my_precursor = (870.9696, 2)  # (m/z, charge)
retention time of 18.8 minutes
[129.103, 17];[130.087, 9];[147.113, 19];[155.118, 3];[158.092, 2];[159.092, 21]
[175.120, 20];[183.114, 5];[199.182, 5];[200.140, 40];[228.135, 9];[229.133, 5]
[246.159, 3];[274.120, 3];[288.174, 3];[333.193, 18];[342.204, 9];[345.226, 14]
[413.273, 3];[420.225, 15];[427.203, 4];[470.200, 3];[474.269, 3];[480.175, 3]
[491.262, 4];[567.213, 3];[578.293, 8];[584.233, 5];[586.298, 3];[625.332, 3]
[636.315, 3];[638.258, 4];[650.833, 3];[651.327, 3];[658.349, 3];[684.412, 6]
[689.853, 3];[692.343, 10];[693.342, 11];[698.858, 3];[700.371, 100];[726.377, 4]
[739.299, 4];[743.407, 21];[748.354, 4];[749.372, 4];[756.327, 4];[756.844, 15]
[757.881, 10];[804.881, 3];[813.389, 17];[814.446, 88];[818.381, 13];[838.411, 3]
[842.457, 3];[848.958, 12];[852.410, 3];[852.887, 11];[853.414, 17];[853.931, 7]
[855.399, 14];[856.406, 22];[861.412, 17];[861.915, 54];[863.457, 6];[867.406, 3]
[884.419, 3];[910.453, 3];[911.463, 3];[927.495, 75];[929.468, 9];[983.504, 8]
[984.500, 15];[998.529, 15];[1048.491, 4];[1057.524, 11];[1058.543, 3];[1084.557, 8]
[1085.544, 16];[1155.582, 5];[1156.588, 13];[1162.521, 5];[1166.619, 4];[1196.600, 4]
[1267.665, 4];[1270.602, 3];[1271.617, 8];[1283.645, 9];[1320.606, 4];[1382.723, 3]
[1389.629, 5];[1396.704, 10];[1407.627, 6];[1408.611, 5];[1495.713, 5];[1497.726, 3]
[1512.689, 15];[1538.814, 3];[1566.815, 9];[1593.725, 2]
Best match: LLDVSRQDAPATEVAR
Confidence: very strong
Next best: -
Modified residues: none | Formula: C73H125N23O26 | Matched intensity: 44% | Backbone bonds with an ion: 12 of 15 | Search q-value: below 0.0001 | Protein: Conserved domain protein (DVU_0354, Q72F60) | Protein's organism: Nitratidesulfovibrio vulgaris
Marked peaks: y1 (175.120) | y2 (246.159) | y3 (345.226) | y4 (474.269) | y7 (743.407) | y8 (814.446) | y9 (929.468) | y10 (1057.524) | y12^2 (650.833) | y13^2 (700.371) | y14^2 (757.881) | b3 (342.204) | b6 (684.412) | b8 (927.495) | b9 (998.529) | b11 (1166.619) | b12 (1267.665) | b13 (1396.704) | b13^2 (698.858) | b15 (1566.815) | y1-NH3 (158.092) | y2-NH3 (229.133) | y7-NH3 (726.377) | y9-H2O (911.463) | y11-NH3 (1196.600) | y12-NH3 (1283.645) | y13-NH3 (1382.723) | y14-NH3 (1497.726) | y14-NH3^2 (749.372) | b9-NH3^2 (491.262) | b12-H2O^2 (625.332) | b13-H2O^2 (689.853) | a2 (199.182) | a15 (1538.814)

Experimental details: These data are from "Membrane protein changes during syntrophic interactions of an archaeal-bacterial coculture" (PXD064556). Species listed for the study: Nitratidesulfovibrio vulgaris str. Hildenborough and Methanococcus maripaludis S2. Sample details: material: whole cells; medium: CCMA medium, anaerobic, 37 °C; time: stationary phase. The protease used was trypsin. Instrument used: Orbitrap Exploris 480. Fragmentation used: HCD.